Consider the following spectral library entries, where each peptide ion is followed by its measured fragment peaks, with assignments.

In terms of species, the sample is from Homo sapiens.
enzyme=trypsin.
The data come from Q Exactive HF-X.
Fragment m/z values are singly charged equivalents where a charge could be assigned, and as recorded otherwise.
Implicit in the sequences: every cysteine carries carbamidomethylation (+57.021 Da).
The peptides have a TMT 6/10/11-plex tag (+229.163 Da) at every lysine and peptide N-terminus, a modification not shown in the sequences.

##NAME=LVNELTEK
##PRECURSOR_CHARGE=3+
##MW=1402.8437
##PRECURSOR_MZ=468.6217
m/z (Th)  I [%]  label
102.055  32.45  Imm-E
110.072  8.00
120.081  2.71
136.040  2.03
136.076  4.07
140.071  2.51
152.107  2.66
159.092  2.48
168.066  1.55
173.150  3.05
175.120  4.01
175.157  1.57
176.160  2.46
185.056  1.95
185.093  3.52
187.145  1.62  int(LT-CO)
188.160  2.03
197.129  4.05  int(LT-H2O)
203.103  8.40  int(TE-CO)
207.668  2.37
213.087  1.76  int(TE-H2O)
215.140  4.41  int(LT)
225.123  1.52
226.083  4.18  int(NE-H2O)
230.171  60.01  intact tag
231.098  2.85  int(TE)
244.093  3.31  int(NE)
244.158  6.30  y2-H2O++
248.182  2.84
298.140  2.53
303.687  1.58  y3++
315.260  19.75  a1
326.172  2.12
330.272  1.57
343.255  71.00  b1
368.235  3.25
376.277  86.91  y1
414.329  8.93  a2
442.324  58.35  b2
459.350  5.81
472.325  1.90
487.309  13.71  y2-H2O
505.320  62.16  y2
511.345  1.83
527.304  4.82
528.372  10.74  a3
556.367  99.76  b3
562.341  3.42
588.357  5.49  y3-H2O
606.368  86.04  y3
616.352  4.61
641.421  1.99
642.368  1.78
657.415  56.64  a4
667.400  1.97  b4-H2O
668.383  11.11  b4-NH3
685.410  100.00  b4
701.441  4.12  y4-H2O
719.454  3.50  y4
753.473  1.80
770.498  1.70  a5
798.495  5.41  b5
899.541  1.80  b6
1350.804  1.66
Confidence: very high

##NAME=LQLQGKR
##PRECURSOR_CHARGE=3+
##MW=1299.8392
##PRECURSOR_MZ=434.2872
m/z (Th)  I [%]  label
101.071  8.02  Imm-Q
110.071  100.00
112.087  4.36  Imm-R-NH3
116.071  2.96
158.093  3.59  y1-NH3
173.150  3.50
175.119  17.50  y1
176.160  3.03
185.092  4.03
186.153  2.67
188.160  3.86
213.087  10.93
215.148  5.62
230.171  65.53  intact tag
236.161  2.18
242.150  2.24
248.181  2.02
296.125  4.38
313.243  1.97
314.135  5.07
315.260  14.20  a1
329.239  2.21
342.270  1.89
343.255  42.31  b1
346.737  2.51
360.281  7.29
376.277  17.42
386.261  4.25
388.240  5.93
414.328  4.33
415.287  2.25
442.323  43.97
445.299  2.18
463.309  29.91
471.314  28.54  b2
472.294  5.41
487.309  8.30
527.411  3.01
529.367  2.66
555.408  28.34
582.357  7.21
584.398  7.10  b3
600.367  12.35
619.359  2.56
664.468  2.00
683.406  3.52
692.467  2.68
700.431  4.03  y4-NH3
711.397  2.00
712.452  2.93  b4
904.546  4.06
916.560  2.42
958.600  7.31  y6
984.587  2.34
986.592  9.44
990.616  6.38
992.608  6.50
1042.534  2.55
1071.685  8.69
1125.691  5.06
1128.705  7.90
1142.722  29.03
1145.729  60.50
1300.844  72.71  parent
Confidence: high

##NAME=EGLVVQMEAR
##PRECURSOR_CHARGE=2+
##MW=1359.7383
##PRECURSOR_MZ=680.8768
m/z (Th)  I [%]  label
101.071  9.49  Imm-Q
102.055  9.62  Imm-E
104.053  4.35  Imm-M
110.072  52.63
112.087  14.40  Imm-R-NH3
115.087  3.80
116.071  3.40
120.081  16.11
136.076  11.77
141.103  3.83
149.045  4.03
155.082  3.00
155.126  2.81
156.124  3.28
158.093  8.79  y1-NH3
158.137  3.60
167.056  5.25
169.098  6.06
173.150  6.64
175.119  26.68  y1
175.157  3.57
176.160  6.79
186.153  5.48
188.160  4.34
201.088  3.23
212.104  2.86
214.369  3.51
214.377  19.76
221.085  6.36
225.044  14.92
228.135  4.37
229.130  6.35  y2-NH3
229.167  3.21
230.171  100.00  intact tag
239.096  16.59
246.157  23.77  y2
248.182  7.96
287.193  4.82
299.062  8.22
331.219  7.34  a1
358.229  2.89
358.266  5.08
359.214  10.52  b1
376.276  16.12
386.262  7.41
416.236  6.15  b2
447.314  3.49
499.346  8.14
501.324  4.83  a3
529.319  11.94  b3
598.415  6.43
610.377  4.37  b4-H2O
628.389  20.17  b4
668.894  3.10
727.458  11.19  b5
733.367  3.10  y6
827.527  10.05  a6
855.517  13.77  b6
1002.545  12.09  y9
1061.678  3.15
1131.581  3.24
1203.623  31.06
1206.631  14.72
1360.745  58.27  parent
Confidence: very high

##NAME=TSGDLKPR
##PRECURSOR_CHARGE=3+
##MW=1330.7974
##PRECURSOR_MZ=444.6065
m/z (Th)  I [%]  label
102.055  6.06
110.072  15.50
112.087  4.81  Imm-R-NH3
115.087  11.30
140.082  4.36
155.126  3.83
156.124  3.61
157.126  3.80
158.093  4.43  y1-NH3
158.137  4.71
167.056  5.84
173.150  6.61
175.119  16.06  y1
176.160  4.51
186.153  5.43
188.160  5.96
214.566  4.45
226.119  6.62
230.171  100.00  intact tag
255.146  13.62  y2-NH3
272.173  10.35  y2
313.245  4.73
330.271  3.65
331.219  5.89  b1
359.030  19.54
359.214  7.73
376.277  29.89
386.261  6.14
430.251  10.60
433.297  3.63
447.314  24.25
477.325  8.99
502.320  5.21
502.519  3.55
502.921  4.08
531.298  5.88
558.346  11.99
559.294  22.63
575.373  7.27
585.389  3.65
590.300  33.07  b4
616.316  3.60
632.347  4.49
642.331  4.32
655.400  4.10
660.342  9.77
672.426  4.58
720.412  3.98
742.516  49.37  y4
1001.597  5.20  y7
1032.648  10.45  a6
1060.644  19.40  b6
1102.645  6.33
1156.657  4.98
1173.676  12.87
1175.222  6.09
1176.685  30.11
1178.231  5.00
1331.807  51.24  parent
1397.829  6.35
1554.958  18.84
2192.304  8.48
2198.336  5.43
2201.329  5.01
Confidence: high